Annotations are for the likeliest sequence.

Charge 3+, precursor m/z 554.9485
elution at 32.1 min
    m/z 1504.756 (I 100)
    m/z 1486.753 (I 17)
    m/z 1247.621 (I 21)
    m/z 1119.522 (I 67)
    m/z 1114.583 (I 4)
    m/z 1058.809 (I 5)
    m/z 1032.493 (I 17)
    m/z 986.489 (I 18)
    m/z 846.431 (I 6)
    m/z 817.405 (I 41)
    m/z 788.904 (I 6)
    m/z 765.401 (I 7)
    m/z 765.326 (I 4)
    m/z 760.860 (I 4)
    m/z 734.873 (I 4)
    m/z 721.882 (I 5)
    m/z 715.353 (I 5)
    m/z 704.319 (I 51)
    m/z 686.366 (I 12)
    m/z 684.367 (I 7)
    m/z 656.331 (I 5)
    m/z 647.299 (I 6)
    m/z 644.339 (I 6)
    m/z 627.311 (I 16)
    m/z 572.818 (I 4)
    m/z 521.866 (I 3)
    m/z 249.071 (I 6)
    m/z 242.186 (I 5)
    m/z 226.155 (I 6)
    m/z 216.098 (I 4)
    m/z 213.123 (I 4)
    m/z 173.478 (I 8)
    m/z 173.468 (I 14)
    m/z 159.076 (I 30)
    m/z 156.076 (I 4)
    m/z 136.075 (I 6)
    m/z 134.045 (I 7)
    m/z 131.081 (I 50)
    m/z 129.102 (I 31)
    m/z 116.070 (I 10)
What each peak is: {"y1+": 134.045, "y2+": 249.071, "y5+": 647.299, "y6+": 704.319, "y7+": 817.405, "y9+": 1032.493, "y10+": 1119.522, "y11+": 1247.621, "y14+": 1504.756, "b2+": 159.076, "b3+": 216.098, "b9+": 846.431, "b15++": 765.401, "y14-H2O+": 1486.753, "a2+": 131.081, "int(LK)": 242.186}
Proposed peptide: SAGSLKSSQLGREIDD
Estimated probability: 99%
Formula: C67H115N21O28
Cleavages seen: 10 of 15
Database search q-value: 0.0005
From protein: Beta-galactoside alpha-2,6-sialyltransferase 1 (ST6GAL1, P15907)
Organism: Homo sapiens
Observed mass: 1661.824 Da
Residues whose order the peaks leave open: S1-A2, S4-L5, S8-Q9, R12-I14

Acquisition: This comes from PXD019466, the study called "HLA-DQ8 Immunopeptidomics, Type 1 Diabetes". The sample was taken from Homo sapiens. Conditions of this sample: material: B lymphoblastoid cells (EBV-transformed), HLA-DQ8 immunopurified peptides; extract: anti-HLA-DQ immunoaffinity, acid elution. Take into account that no protease digestion was applied to these peptides. The instrument used was Orbitrap Fusion.